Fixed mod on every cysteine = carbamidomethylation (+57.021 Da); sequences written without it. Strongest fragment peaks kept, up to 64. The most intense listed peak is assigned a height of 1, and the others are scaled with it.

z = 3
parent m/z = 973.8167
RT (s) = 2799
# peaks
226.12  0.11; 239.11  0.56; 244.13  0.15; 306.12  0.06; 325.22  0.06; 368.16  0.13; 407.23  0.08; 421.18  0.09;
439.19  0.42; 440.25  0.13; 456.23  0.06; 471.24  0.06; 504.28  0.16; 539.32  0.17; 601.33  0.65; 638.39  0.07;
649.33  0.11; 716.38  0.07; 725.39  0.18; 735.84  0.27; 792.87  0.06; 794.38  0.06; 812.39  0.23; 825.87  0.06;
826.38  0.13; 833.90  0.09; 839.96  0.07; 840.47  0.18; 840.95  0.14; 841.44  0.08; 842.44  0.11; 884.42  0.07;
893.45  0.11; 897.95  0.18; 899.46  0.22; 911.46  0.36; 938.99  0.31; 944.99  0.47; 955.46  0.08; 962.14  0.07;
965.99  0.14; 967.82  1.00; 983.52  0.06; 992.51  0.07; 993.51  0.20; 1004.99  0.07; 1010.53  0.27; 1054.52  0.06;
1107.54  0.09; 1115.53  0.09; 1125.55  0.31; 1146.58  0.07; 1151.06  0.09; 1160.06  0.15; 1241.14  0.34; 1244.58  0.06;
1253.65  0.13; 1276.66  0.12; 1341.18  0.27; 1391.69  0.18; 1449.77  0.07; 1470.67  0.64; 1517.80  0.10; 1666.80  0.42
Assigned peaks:
407.23 → y3+ +PYK
504.28 → y4+ +P
601.33 → y5+ +P
842.44 → y8+ +PGS
899.46 → y9+ +G
1115.53 → y11+ +SE
1244.58 → y12+ +E
1470.67 → y14+ +PE
735.84 → y14++
1666.80 → y16+ +PV
833.90 → y16++
897.95 → y17++ +K
955.46 → y18++ +D
1004.99 → y19++ +V
1054.52 → y20++ +V
1241.14 → y23++ +PLY
1341.18 → y25++ +EA
1391.69 → y26++ +T
239.11 → b2+ +HT
368.16 → b3+ +E
439.19 → b4+ +A
649.33 → b6+ +PL
812.39 → b7+ +Y
911.46 → b8+ +V
456.23 → b8++
1010.53 → b9+ +V
1125.55 → b10+ +D
1253.65 → b11+ +K
1449.77 → b13+ +PV
725.39 → b13++
1160.06 → b22++
244.13 → y4-NH3++
421.18 → b4-H2O+
794.38 → b7-H2O+
893.45 → b8-H2O+
992.51 → b9-H2O+
1107.54 → b10-H2O+
716.38 → b13-H2O++
1151.06 → b22-H2O++
967.82 → prec-H2O+++
325.22 → int(KPV)
440.25 → int(VDKP)
Potential peptides:
  HTEAPLYVVDKPVPEESEGPGSPPPYK, probability 99%
Calculated monoisotopic mass: 2918.4338 Da; Mass error: -1.9 ppm; Cleavages seen: 18 of 26; Stretches of unproven order: P5-L6, P12-V13, P14-E15, S17-E18, P20-S22, P25-K27

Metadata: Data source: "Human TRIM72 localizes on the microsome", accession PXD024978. Biological source: Homo sapiens. Sample conditions: strain: HEK293T; material: TRIM72-bound microvesicle fraction (size exclusion chromatography); genotype: overexpression of 2xStrep-tagged human TRIM72; time: 48 h after transfection; extract: streptactin affinity purification and size exclusion fraction, FASP digest. Proteolysis was carried out with trypsin. Mass spectrometer Q Exactive, fragmentation HCD.